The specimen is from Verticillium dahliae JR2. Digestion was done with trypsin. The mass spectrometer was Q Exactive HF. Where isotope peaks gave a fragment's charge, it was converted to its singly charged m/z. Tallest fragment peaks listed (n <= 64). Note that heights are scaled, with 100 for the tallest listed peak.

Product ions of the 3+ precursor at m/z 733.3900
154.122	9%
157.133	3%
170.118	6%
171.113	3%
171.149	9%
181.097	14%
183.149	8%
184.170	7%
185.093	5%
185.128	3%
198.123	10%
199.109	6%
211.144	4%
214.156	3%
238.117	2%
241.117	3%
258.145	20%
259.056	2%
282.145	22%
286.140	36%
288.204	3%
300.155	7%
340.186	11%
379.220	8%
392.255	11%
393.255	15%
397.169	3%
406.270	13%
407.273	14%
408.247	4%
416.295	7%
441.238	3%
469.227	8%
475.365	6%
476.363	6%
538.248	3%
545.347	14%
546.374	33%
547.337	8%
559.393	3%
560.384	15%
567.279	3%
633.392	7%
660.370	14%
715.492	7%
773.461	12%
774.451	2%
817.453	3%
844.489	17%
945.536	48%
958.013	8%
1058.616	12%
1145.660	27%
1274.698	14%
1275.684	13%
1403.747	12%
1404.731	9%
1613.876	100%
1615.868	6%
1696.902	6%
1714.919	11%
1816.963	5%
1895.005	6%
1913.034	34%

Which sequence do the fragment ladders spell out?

Given a precursor m/z of 733.3900 and a charge of 3+, the neutral mass equals 2197.148 Da.

y ions in order from the C-terminus, measured from water plus a proton (19.018):
y? 416.295: +397.277 = a stretch that the mass alone does not identify
y? 545.347: +129.052 = E
y? 660.370: +115.023 = D
y? 773.461: +113.091 = L/I
y? 844.489: +71.028 = A
y? 945.536: +101.047 = T
y? 1058.616: +113.080 = L/I
y? 1145.660: +87.044 = S
y? 1274.698: +129.038 = E
y? 1403.747: +129.049 = E
y? 1613.876: +210.129 = a mass that would fit L/I + P
y? 1714.919: +101.043 = T
y? 1913.034: +198.115 = a mass that would fit P + T
Subtracting the last y ion from MH+: 285.12 = a stretch that the mass alone does not identify

Starting from a proton (1.007), the b series reads from the N-terminus:
b1 171.113: +170.106 = L/I with the terminal +57.02
b2 286.140: +115.027 = D

The steps fix [Carbamidomethyl]-LD<198.115>T<210.129>EESLTALDE<397.277>, where a mass stands for residues that they leave open. Mass does not tell L from I, so L stands for either.

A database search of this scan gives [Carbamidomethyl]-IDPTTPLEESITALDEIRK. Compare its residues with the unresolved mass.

Gap 198.115 -> PT (198.100)
Gap 210.129 -> PL (210.137)
Gap 397.277 -> IRK (397.280)
Its calculated mass is 2197.148 Da, and the precursor gives 2197.148.

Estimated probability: 85%
Peak annotations: 157.13 -> int AL-28 | 171.11 -> b1 | 181.10 -> int PT-18 | 183.15 -> int PL-28 | 185.13 -> int AL | 199.11 -> int PT | 211.14 -> int PL | 258.15 -> a2 | 282.15 -> int PTT-18 | 286.14 -> b2 | 300.16 -> int PTT | 340.19 -> int PLE | 416.30 -> y3 | 441.24 -> int TPLE | 469.23 -> int PLEE | 545.35 -> y4 | 567.28 -> b5-18 | 660.37 -> y5 | 773.46 -> y6 | 844.49 -> y7 | 945.54 -> y8 | 1058.62 -> y9 | 1145.66 -> y10 | 1274.70 -> y11 | 1403.75 -> y12 | 1613.88 -> y14 | 1696.90 -> y15-18 | 1714.92 -> y15 | 1895.01 -> y17-18 | 1913.03 -> y17